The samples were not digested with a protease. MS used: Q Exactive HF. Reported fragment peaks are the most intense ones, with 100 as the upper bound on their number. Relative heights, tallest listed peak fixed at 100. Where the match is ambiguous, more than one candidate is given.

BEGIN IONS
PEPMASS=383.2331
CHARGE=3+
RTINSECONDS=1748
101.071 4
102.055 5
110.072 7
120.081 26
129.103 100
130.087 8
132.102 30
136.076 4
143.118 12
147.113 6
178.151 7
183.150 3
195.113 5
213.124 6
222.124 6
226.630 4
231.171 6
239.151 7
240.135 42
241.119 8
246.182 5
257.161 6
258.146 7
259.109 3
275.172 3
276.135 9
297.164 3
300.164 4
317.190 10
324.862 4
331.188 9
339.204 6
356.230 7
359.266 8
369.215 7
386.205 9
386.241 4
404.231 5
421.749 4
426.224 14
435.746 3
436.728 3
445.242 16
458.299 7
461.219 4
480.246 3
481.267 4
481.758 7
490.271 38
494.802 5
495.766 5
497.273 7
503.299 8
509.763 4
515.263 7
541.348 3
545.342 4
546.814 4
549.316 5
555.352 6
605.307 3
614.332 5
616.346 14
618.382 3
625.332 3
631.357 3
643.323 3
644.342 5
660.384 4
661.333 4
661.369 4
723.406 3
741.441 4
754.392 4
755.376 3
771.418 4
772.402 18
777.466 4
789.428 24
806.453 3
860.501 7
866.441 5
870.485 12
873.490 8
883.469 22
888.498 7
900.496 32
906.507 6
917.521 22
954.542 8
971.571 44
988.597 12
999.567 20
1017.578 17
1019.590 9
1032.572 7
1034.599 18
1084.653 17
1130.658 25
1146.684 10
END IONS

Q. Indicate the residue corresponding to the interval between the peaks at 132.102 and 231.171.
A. For a gap of 99.069, the match is valine (V), with residue mass 99.068.

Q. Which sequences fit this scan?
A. KEKQFQKVI - 0.99

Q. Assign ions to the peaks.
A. y1 (132.102), y2 (231.171), y3 (359.266), y8 (1019.590), b2 (258.146), b3 (386.241), b5 (661.369), b5^2+ (331.188), b6 (789.428), b7 (917.521), b2-18 (240.135), b2-17 (241.119), b3-17 (369.215), b4-17 (497.273), b5-17 (644.342), b6-18 (771.418), b6-17 (772.402), b7-17 (900.496), b8-17 (999.567), int(QKV) (356.230), int(EKQ) (386.205), int(KQF) (404.231), int(FQKV) (503.299), immonium Q (101.071), immonium E (102.055), immonium F (120.081)

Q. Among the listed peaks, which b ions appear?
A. b2, b3, b5, b6 and b7.

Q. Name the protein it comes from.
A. Staphylococcal nuclease domain-containing protein 1 (SND1, Q7KZF4), residues 867 to 875.

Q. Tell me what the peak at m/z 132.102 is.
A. The annotation at m/z 132.102 is y1, which stands for the last residue (I), charge 1+.

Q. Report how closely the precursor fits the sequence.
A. Since the calculated m/z is 383.2326, the error works out to +1.2 ppm.